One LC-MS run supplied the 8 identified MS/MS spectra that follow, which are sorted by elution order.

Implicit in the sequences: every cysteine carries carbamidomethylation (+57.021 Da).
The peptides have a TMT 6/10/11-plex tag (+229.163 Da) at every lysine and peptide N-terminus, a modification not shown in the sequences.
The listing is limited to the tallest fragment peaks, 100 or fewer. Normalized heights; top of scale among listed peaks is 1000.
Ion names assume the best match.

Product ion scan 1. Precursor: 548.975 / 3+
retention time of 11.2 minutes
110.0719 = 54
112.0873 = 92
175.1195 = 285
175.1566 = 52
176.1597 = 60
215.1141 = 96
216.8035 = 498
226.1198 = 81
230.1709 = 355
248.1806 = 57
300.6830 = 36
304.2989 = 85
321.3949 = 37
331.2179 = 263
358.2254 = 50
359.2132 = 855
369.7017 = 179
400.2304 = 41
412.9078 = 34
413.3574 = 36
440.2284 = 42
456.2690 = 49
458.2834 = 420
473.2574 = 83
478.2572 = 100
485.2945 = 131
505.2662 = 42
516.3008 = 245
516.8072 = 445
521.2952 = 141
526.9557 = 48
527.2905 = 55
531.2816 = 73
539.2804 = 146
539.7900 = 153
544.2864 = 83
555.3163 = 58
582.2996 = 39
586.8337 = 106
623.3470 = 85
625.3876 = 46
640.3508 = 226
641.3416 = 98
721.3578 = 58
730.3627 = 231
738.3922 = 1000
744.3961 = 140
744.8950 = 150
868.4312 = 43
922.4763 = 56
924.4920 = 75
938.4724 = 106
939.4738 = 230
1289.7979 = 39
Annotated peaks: {"175.1195": "y1", "400.2304": "y3", "458.2834": "y6(2+)", "586.8337": "y9(2+)", "358.2254": "b1", "473.2574": "b2", "730.3627": "b5", "623.3470": "b8(2+)", "516.3008": "a3", "112.0873": "Imm-R-NH3", "230.1709": "whole tag"}
Peptide call: QDAADTGKPQR (high)
Elemental formula: C63[13C]8H119N19[15N]2O23
Taxon: Rattus norvegicus

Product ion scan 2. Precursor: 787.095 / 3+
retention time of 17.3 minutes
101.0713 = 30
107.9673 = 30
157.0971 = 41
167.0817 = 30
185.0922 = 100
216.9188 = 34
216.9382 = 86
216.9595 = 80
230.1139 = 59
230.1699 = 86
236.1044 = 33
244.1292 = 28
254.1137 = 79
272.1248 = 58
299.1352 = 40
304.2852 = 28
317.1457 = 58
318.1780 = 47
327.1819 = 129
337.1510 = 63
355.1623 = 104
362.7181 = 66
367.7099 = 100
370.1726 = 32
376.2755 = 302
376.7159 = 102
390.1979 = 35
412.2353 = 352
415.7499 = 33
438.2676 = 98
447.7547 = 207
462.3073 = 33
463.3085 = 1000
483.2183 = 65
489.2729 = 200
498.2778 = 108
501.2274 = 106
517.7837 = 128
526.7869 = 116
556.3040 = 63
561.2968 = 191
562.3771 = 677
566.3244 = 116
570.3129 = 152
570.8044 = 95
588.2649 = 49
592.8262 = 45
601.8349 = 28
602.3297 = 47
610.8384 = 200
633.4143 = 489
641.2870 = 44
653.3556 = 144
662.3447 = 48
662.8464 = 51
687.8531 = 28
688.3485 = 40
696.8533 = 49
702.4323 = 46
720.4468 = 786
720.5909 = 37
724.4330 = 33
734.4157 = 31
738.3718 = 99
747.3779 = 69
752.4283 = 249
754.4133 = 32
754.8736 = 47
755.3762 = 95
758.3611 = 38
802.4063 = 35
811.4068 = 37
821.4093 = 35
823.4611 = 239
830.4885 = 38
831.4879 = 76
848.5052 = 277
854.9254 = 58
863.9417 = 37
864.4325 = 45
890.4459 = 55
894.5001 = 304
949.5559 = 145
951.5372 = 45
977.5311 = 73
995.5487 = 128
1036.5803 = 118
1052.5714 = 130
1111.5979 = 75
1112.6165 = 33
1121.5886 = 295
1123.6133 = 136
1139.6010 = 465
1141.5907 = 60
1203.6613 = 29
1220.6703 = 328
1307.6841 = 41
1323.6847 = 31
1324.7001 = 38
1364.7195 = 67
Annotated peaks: {"376.2755": "y1", "463.3085": "y2", "562.3771": "y3", "633.4143": "y4", "720.4468": "y5", "848.5052": "y6", "949.5559": "y7", "1036.5803": "y8", "1123.6133": "y9", "1220.6703": "y10", "610.8384": "y10(2+)", "1364.7195": "y12", "438.2676": "b2", "566.3244": "b3", "653.3556": "b4", "327.1819": "b4(2+)", "752.4283": "b5", "376.7159": "b5(2+)", "823.4611": "b6", "412.2353": "b6(2+)", "894.5001": "b7", "447.7547": "b7(2+)", "995.5487": "b8", "498.2778": "b8(2+)", "1052.5714": "b9", "526.7869": "b9(2+)", "1139.6010": "b10", "1323.6847": "b12", "662.3447": "b12(2+)", "863.9417": "b16(2+)", "702.4323": "y5-H2O", "830.4885": "y6-H2O", "831.4879": "y6-NH3", "415.7499": "y6-H2O(2+)", "601.8349": "y10-H2O(2+)", "602.3297": "y10-NH3(2+)", "318.1780": "b4-H2O(2+)", "734.4157": "b5-H2O", "367.7099": "b5-H2O(2+)", "977.5311": "b8-H2O", "489.2729": "b8-H2O(2+)", "517.7837": "b9-H2O(2+)", "1121.5886": "b10-H2O", "561.2968": "b10-H2O(2+)", "696.8533": "b13-H2O(2+)", "747.3779": "b14-H2O(2+)", "811.4068": "b15-H2O(2+)", "854.9254": "b16-H2O(2+)", "890.4459": "b17-H2O(2+)", "724.4330": "a5", "157.0971": "internal-SP-CO", "167.0817": "internal-SP-H2O", "185.0922": "internal-SP", "230.1139": "internal-TQ", "244.1292": "internal-AAT", "254.1137": "internal-SPS-H2O", "272.1248": "internal-SPS", "299.1352": "internal-STQ-H2O", "317.1457": "internal-STQ", "501.2274": "internal-PSSTQ", "588.2649": "internal-PSSTQS", "101.0713": "Imm-Q", "230.1699": "whole tag", "662.8464": "b12(2+)+i"}
Peptide call: AHQSVAATGSPSSTQSAVSK (high)
Elemental formula: C93[13C]8H169N27[15N]2O35
Taxon: Rattus norvegicus

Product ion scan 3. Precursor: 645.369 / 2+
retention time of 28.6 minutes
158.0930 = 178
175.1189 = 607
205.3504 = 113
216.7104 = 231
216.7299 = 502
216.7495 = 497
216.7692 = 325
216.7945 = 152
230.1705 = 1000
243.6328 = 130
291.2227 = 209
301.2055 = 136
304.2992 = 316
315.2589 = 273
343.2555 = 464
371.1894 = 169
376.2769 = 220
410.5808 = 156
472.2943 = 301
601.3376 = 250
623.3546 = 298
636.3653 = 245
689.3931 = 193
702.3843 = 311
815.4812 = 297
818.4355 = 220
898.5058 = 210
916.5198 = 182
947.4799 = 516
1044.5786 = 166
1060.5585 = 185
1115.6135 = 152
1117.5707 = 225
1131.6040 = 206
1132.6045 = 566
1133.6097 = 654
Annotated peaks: {"175.1189": "y1", "689.3931": "y6", "818.4355": "y7", "947.4799": "y8", "343.2555": "b1", "472.2943": "b2", "601.3376": "b3", "702.3843": "b4", "916.5198": "b6", "1044.5786": "b7", "1115.6135": "b8", "158.0930": "y1-NH3", "898.5058": "b6-H2O", "315.2589": "a1", "636.3653": "prec-H2O(2+)", "230.1705": "whole tag"}
Peptide call: IEETITQAR (high)
Elemental formula: C52[13C]4H97N14[15N]O19
Taxon: Rattus norvegicus

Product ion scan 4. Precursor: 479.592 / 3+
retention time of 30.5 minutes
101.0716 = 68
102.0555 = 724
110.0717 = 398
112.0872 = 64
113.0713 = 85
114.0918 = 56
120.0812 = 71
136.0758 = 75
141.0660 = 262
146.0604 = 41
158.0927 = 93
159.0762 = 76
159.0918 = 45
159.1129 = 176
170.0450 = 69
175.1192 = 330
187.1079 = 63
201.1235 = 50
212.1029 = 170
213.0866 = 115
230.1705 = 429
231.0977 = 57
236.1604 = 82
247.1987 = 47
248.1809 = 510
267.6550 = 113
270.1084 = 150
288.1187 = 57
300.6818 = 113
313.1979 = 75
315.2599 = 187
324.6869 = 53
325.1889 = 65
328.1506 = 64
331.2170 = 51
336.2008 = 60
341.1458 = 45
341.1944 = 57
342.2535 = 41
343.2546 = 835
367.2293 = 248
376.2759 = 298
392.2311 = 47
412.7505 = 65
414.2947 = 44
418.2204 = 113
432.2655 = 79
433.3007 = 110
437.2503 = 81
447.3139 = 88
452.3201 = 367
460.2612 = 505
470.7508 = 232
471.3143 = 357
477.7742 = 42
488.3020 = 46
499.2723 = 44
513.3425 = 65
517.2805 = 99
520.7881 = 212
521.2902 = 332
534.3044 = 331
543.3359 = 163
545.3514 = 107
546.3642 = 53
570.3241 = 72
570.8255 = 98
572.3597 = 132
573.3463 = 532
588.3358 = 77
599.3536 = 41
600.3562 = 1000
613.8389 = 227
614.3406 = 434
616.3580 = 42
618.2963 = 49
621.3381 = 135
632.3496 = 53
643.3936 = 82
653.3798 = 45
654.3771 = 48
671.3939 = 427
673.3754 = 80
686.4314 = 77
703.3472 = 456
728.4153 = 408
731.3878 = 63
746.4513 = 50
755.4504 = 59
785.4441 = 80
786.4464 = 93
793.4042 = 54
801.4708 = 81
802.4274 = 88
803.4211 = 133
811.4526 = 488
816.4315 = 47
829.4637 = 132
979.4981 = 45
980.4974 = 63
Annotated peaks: {"175.1192": "y1", "437.2503": "y3", "534.3044": "y4", "267.6550": "y4(2+)", "621.3381": "y5", "517.2805": "b3", "703.3472": "b5", "816.4315": "b6", "158.0927": "y1-NH3", "499.2723": "b3-H2O", "331.2170": "a1", "102.0555": "Imm-E", "112.0872": "Imm-R-NH3", "136.0758": "Imm-Y", "230.1705": "whole tag"}
Peptide call: EASADLSPYVR (fairly high)
Elemental formula: C60[13C]4H102N15[15N]O21
Taxon: Rattus norvegicus

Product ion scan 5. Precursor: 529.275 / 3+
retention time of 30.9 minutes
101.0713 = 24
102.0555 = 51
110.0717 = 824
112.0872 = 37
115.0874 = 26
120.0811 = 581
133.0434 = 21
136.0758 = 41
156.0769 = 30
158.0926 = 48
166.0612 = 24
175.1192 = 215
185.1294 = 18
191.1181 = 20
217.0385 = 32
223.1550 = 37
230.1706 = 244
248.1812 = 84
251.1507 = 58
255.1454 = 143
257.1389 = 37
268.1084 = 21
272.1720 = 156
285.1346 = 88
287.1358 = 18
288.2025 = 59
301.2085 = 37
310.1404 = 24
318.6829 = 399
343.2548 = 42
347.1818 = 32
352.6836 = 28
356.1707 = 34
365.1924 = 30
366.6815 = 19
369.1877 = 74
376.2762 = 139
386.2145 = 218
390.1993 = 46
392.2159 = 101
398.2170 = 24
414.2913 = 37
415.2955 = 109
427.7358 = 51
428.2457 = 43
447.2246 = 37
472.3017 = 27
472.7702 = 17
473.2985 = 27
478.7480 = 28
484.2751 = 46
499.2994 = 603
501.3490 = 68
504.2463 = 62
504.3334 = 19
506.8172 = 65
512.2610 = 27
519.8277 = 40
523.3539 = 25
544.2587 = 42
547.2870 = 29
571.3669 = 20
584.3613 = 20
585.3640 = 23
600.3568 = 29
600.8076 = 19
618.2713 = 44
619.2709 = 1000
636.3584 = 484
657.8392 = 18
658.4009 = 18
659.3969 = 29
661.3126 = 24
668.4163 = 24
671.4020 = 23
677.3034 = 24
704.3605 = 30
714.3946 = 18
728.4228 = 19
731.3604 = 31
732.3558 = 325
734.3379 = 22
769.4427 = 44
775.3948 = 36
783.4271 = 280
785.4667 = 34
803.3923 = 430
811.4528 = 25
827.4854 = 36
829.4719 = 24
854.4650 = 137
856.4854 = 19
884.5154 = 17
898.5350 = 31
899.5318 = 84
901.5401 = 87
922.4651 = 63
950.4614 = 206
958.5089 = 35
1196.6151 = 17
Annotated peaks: {"175.1192": "y1", "272.1720": "y2", "386.2145": "y3", "499.2994": "y4", "636.3584": "y5", "318.6829": "y5(2+)", "783.4271": "y6", "392.2159": "y6(2+)", "854.4650": "y7", "427.7358": "y7(2+)", "484.2751": "y8(2+)", "1196.6151": "y11", "390.1993": "b1", "447.2246": "b2", "504.2463": "b3", "619.2709": "b4", "732.3558": "b5", "803.3923": "b6", "950.4614": "b7", "544.2587": "b8(2+)", "600.8076": "b9(2+)", "158.0926": "y1-NH3", "255.1454": "y2-NH3", "369.1877": "y3-NH3", "704.3605": "a5", "775.3948": "a6", "922.4651": "a7", "185.1294": "internal-IA", "223.1550": "internal-HL-CO", "251.1507": "internal-HL", "257.1389": "internal-FH-CO", "285.1346": "internal-FH", "356.1707": "internal-AFH", "365.1924": "internal-HLN", "398.2170": "internal-FHL", "512.2610": "internal-FHLN", "110.0717": "Imm-H", "112.0872": "Imm-R-NH3", "120.0811": "Imm-F", "133.0434": "Imm-C(cam)", "230.1706": "whole tag"}
Peptide call: CGGDIAFHLNPR (high)
Elemental formula: C66[13C]4H109N20[15N]O19S

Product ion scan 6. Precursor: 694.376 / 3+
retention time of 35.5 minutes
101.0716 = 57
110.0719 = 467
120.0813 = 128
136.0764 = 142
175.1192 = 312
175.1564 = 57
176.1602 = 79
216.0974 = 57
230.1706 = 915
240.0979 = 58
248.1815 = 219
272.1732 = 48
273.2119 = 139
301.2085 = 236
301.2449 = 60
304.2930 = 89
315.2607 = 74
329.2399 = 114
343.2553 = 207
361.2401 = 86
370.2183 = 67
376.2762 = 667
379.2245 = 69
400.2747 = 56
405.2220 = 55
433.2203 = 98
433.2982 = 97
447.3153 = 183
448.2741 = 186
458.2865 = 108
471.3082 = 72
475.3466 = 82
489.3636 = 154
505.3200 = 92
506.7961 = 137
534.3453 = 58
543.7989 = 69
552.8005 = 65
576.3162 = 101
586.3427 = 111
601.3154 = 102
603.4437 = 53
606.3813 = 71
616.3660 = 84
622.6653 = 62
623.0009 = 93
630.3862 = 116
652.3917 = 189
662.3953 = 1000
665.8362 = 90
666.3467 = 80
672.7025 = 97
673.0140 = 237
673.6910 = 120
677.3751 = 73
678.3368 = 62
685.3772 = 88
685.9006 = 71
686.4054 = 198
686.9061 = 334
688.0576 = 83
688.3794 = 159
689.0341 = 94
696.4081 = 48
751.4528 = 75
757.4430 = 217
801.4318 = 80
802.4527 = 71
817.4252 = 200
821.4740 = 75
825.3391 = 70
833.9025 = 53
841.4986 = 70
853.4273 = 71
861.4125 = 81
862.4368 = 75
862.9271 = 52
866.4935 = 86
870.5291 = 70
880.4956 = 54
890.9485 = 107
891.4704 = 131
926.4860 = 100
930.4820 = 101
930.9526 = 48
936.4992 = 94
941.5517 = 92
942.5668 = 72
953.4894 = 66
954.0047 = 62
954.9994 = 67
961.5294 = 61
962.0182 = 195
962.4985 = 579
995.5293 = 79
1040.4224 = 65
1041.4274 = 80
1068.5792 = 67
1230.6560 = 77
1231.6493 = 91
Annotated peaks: {"376.2762": "y1", "505.3200": "y2", "652.3917": "y3", "751.4528": "y4", "880.4956": "y5", "995.5293": "y6", "576.3162": "y7(2+)", "817.4252": "y12(2+)", "890.9485": "y13(2+)", "301.2085": "b1", "448.2741": "b2", "616.3660": "b4", "801.4318": "b6", "930.4820": "b7", "543.7989": "b8(2+)", "601.3154": "b9(2+)", "665.8362": "b10(2+)", "853.4273": "b13(2+)", "1068.5792": "b8-H2O", "273.2119": "a1", "688.3794": "prec-H2O(3+)", "120.0813": "Imm-F", "230.1706": "whole tag"}
Peptide call: AFPAANERDEVFEK (high)
Elemental formula: C88[13C]8H147N21[15N]2O28
Taxon: Rattus norvegicus

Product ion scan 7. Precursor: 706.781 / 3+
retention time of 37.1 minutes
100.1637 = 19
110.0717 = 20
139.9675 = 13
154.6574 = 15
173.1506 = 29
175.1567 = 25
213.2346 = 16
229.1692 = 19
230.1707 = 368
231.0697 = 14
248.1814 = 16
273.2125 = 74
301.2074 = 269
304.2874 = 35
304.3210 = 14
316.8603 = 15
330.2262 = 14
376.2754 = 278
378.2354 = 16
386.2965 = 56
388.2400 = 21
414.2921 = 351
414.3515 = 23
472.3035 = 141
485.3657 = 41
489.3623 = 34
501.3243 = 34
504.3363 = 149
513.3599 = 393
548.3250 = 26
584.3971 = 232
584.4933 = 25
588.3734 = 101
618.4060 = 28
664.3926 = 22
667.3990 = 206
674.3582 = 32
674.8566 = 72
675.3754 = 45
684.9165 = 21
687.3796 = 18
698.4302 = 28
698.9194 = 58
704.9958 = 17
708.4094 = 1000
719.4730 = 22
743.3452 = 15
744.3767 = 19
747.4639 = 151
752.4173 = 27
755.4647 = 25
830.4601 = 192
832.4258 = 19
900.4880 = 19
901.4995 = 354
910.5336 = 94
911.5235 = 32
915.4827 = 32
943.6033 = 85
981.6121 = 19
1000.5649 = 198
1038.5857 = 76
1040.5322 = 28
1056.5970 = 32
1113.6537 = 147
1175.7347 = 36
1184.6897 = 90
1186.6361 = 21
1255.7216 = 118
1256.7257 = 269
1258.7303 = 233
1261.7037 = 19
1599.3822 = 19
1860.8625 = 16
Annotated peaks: {"376.2754": "y1", "489.3623": "y2", "618.4060": "y3", "755.4647": "y4", "378.2354": "y4(2+)", "1175.7347": "y8", "588.3734": "y8(2+)", "943.6033": "b4", "472.3035": "b4(2+)", "110.0717": "Imm-H", "230.1707": "whole tag"}
Peptide call: LKQDPPIIHELK (fairly high)
Elemental formula: C90[13C]12H171N20[15N]3O24
Taxon: Rattus norvegicus
Probably co-isolated: ALVAYYQK, 2+, precursor 707.43. Ions: b2 414.2921, y2 504.3363, b3 513.3599, b4 584.3971, y3 667.3990, b5 747.4639, y4 830.4601, y5 901.4995, y6 1000.5649, b7 1038.5857, y7 1113.6537

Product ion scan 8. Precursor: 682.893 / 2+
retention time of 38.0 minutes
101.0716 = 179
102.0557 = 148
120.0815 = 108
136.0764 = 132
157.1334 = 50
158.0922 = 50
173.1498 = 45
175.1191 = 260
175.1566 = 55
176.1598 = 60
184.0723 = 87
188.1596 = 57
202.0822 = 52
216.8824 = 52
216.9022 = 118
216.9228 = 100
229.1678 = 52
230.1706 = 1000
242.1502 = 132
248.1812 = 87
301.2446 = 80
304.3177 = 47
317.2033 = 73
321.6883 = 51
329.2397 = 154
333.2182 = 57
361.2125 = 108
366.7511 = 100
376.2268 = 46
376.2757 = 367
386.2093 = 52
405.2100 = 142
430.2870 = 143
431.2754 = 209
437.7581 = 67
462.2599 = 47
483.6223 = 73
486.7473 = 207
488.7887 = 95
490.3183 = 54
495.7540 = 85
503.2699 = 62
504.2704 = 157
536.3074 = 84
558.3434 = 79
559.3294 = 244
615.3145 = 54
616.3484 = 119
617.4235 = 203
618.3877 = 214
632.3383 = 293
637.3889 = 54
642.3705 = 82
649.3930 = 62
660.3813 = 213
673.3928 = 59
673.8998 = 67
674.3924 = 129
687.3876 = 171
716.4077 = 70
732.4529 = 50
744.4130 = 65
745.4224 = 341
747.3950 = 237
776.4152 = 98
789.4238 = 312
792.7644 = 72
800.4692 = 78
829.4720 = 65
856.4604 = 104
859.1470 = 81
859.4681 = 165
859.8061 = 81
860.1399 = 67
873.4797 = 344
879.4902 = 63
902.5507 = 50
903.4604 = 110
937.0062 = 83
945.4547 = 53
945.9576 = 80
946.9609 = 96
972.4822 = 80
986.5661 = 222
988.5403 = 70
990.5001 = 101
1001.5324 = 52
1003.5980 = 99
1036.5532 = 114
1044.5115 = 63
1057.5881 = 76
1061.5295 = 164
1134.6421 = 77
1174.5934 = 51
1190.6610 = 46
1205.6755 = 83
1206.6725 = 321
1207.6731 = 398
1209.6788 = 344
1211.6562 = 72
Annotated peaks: {"376.2757": "y1", "536.3074": "y2", "649.3930": "y3", "1036.5532": "y6", "329.2397": "b1", "972.4822": "b6-NH3", "301.2446": "a1", "230.1706": "whole tag"}
Peptide call: VNCLLCK (fairly high)
Elemental formula: C53[13C]8H107N13[15N]2O15S2
Taxon: Rattus norvegicus

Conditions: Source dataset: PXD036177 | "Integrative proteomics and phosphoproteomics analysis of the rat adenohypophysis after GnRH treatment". Species: Rattus norvegicus. Experimental condition: material: adenohypophysis; multiplexed conditions: negative control and GnRH (gonadorelin) treated. Proteolysis was carried out with trypsin. Note that the data were acquired on Q Exactive HF with HCD fragmentation.